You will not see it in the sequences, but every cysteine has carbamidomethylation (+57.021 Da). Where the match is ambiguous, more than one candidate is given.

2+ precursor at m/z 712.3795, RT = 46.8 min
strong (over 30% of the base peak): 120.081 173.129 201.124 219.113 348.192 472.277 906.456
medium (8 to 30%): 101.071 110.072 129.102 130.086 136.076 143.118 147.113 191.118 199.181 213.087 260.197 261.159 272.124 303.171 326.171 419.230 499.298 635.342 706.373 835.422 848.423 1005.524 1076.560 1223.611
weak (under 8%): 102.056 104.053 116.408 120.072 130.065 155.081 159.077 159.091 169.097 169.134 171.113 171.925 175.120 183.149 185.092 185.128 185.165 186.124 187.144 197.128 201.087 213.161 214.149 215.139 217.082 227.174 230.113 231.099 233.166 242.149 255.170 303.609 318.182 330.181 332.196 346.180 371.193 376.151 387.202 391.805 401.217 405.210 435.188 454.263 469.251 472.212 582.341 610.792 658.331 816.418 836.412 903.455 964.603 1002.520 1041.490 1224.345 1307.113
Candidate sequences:
  SLFAVAEAYPDLK - confident, 99%
Chemical formula: C67H102N14O20
Error: +3.5 ppm
Explained intensity: 74%
Order not shown by the fragments: S1-L2, P10-D11
Peak labels: immonium E at 102.06 | immonium F at 120.08 | y1-H2O+ at 129.10 | y1-NH3+ at 130.09 | immonium Y at 136.08 | internal AV-CO at 143.12 | y1+ at 147.11 | internal AV at 171.11 | a2+ at 173.13 | internal PD-CO at 185.09 | internal FA-CO at 191.12 | internal AE at 201.09 | b2+ at 201.12 | internal PD at 213.09 | internal FA at 219.11 | internal LF-CO at 233.17 | internal AVA at 242.15 | y2+ at 260.20 | internal LF at 261.16 | internal AEA at 272.12 | internal FAV at 318.18 | internal PDL at 326.17 | b3-H2O+ at 330.18 | internal LFA at 332.20 | b3+ at 348.19 | internal AVAE at 371.19 | internal YPD at 376.15 | b4-H2O+ at 401.22 | b4+ at 419.23 | internal AEAY at 435.19 | y4-H2O+ at 454.26 | y4+ at 472.28 | y5+ at 635.34 | y6+ at 706.37 | y7+ at 835.42 | y8+ at 906.46 | y9+ at 1005.52 | y10+ at 1076.56

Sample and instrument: The study covers Anaerostipes caccae and Pseudoramibacter alactolyticus. Conditions of this sample: material: cells; time: mid-exponential phase. Peptides were produced with trypsin as the protease. Acquisition: HCD on Q Exactive.